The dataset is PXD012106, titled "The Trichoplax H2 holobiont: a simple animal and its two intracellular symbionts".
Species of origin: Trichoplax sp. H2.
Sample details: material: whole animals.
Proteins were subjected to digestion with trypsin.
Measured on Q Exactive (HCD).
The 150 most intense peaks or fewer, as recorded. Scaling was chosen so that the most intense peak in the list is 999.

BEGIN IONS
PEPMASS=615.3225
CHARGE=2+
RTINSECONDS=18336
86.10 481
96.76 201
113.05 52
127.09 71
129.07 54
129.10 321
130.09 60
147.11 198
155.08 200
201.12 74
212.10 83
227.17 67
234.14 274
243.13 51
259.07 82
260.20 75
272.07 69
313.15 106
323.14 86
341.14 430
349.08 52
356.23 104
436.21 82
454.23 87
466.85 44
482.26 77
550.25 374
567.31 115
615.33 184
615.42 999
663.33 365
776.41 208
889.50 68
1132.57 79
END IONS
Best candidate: PGGELILGGSDSK
Match confidence: very strong, 99%
Not ruled out: none
Mods: none
Formula: C52H88N14O20
Theoretical neutral mass: 1228.6299 Da
Precursor mass error: +0.4 ppm
Explained intensity: 63%
Bond coverage: 8 of 12
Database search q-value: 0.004
Neutral mass: 1228.630 Da
Peak labels:
86.10  imm L/I
341.14  b4
550.25  y6
663.33  y7
129.10  y1-H2O
234.14  y2
776.41  y8
155.08  b2
147.11  y1
567.31  b6
313.15  a4
454.23  b5
323.14  b4-H2O
212.10  b3
436.21  b5-H2O
127.09  a2
889.50  y9
227.17  int(LI)
130.09  y1-NH3
243.13  int(EL)